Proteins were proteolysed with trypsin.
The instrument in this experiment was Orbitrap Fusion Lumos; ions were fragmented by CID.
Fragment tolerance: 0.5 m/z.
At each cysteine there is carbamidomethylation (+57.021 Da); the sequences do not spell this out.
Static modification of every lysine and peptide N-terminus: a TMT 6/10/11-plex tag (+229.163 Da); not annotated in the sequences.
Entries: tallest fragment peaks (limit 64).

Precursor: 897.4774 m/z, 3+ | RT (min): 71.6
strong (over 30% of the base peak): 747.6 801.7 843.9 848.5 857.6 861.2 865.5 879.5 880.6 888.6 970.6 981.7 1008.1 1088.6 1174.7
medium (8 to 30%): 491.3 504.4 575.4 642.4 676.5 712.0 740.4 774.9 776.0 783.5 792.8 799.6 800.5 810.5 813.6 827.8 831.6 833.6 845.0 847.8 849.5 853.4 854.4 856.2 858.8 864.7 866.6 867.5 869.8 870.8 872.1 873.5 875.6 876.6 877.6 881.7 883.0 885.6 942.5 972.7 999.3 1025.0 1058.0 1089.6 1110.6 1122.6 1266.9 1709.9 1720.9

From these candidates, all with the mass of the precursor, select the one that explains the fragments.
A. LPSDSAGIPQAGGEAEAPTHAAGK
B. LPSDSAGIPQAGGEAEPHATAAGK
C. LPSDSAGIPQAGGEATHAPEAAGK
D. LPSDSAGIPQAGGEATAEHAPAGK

Candidate B. Count of matched b and y ions: 18 for A, 20 for B, 16 for C and 12 for D.

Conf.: confident, 99%
Annotation: 491.3 is y8²⁺ | 504.4 is y3 | 575.4 is y4 | 642.4 is b4 | 676.5 is y5 | 747.6 is y6 | 783.5 is y23³⁺ or b6-NH3 | 800.5 is b6 | 857.6 is b7 | 861.2 is y16²⁺ | 970.6 is b8 | 972.7 is b18²⁺ or y19-H2O²⁺ | 981.7 is y8 or y19²⁺ | 1008.1 is b19²⁺ | 1025.0 is y20²⁺ | 1110.6 is y9 | 1174.7 is y23²⁺ | 1709.9 is b16 | 1720.9 is y16